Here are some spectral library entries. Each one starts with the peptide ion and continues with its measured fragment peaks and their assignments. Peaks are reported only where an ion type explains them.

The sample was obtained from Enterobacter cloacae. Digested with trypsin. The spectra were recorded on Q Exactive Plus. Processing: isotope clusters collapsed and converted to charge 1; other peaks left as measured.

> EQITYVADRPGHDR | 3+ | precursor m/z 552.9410
- 136.0760	165 immonium Y
- 175.1194	203 y1
- 215.1393	34 IT internal
- 240.0983	200 b2-H2O
- 258.1083	107 b2
- 265.1184	53 TY internal
- 353.1828	31 b3-H2O
- 581.2800	97 y5
- 737.3818	232 y6
- 923.4460	189 y8
- 1022.5153	379 y9
- 1185.5785	486 y10
- 1269.6072	57 y11-NH3
- 1286.6265	999 y11
- 1399.7113	576 y12
- 1510.7388	52 y13-NH3
Certainty: 0.99

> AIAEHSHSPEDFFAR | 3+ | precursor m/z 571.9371
- 120.0812	143 immonium F
- 157.1340	980 a2
- 175.1195	289 y1
- 185.1290	377 b2
- 225.0989	170 HS internal
- 256.1669	98 b3
- 267.1082	56 EH internal
- 338.1451	117 AEH internal
- 393.2257	58 y3
- 425.1783	88 AEHS internal
- 540.2952	362 y4
- 655.3213	217 y5
- 756.3463	189 y13-H2O++
- 784.3674	184 y6
- 881.4175	999 y7
- 968.4496	384 y8
- 1105.5122	287 y9
- 1192.5402	209 y10
- 1329.6029	318 y11
- 1440.6385	94 y12-H2O
- 1458.6494	55 y12
- 1529.6812	647 y13
Certainty: 0.99

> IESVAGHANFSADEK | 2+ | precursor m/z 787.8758
- 110.0712	114 immonium H
- 129.1030	394 y1-H2O
- 130.0863	189 y1-NH3
- 147.1131	384 y1
- 159.1126	72 SV-CO internal
- 187.1083	131 SV internal
- 215.1398	282 a2
- 243.1349	358 b2
- 258.1451	370 y2-H2O
- 276.1562	458 y2
- 312.1565	202 b3-H2O
- 330.1680	281 b3
- 387.1896	101 ESVA internal
- 391.1860	120 y3
- 549.2560	67 y5
- 694.3610	169 b7
- 696.3257	128 y6
- 731.3365	133 y14++
- 810.3634	118 y7
- 881.3941	453 y8
- 1000.4421	74 y9-H2O
- 1018.4638	208 y9
- 1075.4821	597 y10
- 1146.5232	999 y11
- 1299.6003	109 b13
- 1332.6270	452 y13
Certainty: 0.99

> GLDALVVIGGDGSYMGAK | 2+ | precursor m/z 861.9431
- 136.0762	35 immonium Y
- 143.1183	63 a2
- 147.1131	41 y1
- 171.1133	62 b2
- 185.1293	65 AL internal
- 213.1599	34 LV internal
- 275.1725	117 y3
- 284.1974	59 ALV internal
- 286.1410	193 b3
- 300.1562	127 LDA internal
- 329.1829	72 a4
- 343.1617	37 IGGD internal
- 357.1778	354 b4
- 383.2678	44 ALVV internal
- 399.2257	106 DALV internal
- 406.2135	175 y4
- 442.2693	136 a5
- 470.2621	245 b5
- 551.3206	34 b6-H2O
- 640.4048	48 a7
- 668.4006	147 b7
- 713.3308	256 y7
- 828.3583	62 y8
- 885.3793	305 y9
- 942.4002	999 y10
- 1055.4854	744 y11
- 1136.5477	36 y12-H2O
- 1154.5533	729 y12
- 1253.6228	401 y13
- 1366.7069	61 y14
Certainty: 0.99

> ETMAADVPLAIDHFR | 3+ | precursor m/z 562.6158
- 120.0813	85 immonium F
- 143.0820	21 AA internal
- 175.0905	35 MA-CO internal
- 175.1195	70 y1
- 183.1499	109 PL-CO internal
- 187.0730	15 AD internal
- 197.1298	18 VP internal
- 203.0850	29 MA internal
- 203.1031	37 a2
- 211.1447	63 PL internal
- 213.0877	72 b2-H2O
- 231.0973	36 b2
- 258.1093	144 AAD internal
- 282.1819	50 PLA internal
- 322.1870	14 y2
- 344.1284	132 b3-H2O
- 357.1794	17 AADV internal
- 389.1498	35 MAAD internal
- 415.1656	47 b4-H2O
- 459.2485	161 y3
- 510.2951	13 PLAID internal
- 574.2748	92 y4
- 687.3591	116 y5
- 758.3967	308 y6
- 871.4818	166 y7
- 968.5344	999 y8
- 1067.6061	49 y9
- 1253.6697	16 y11
Certainty: 0.99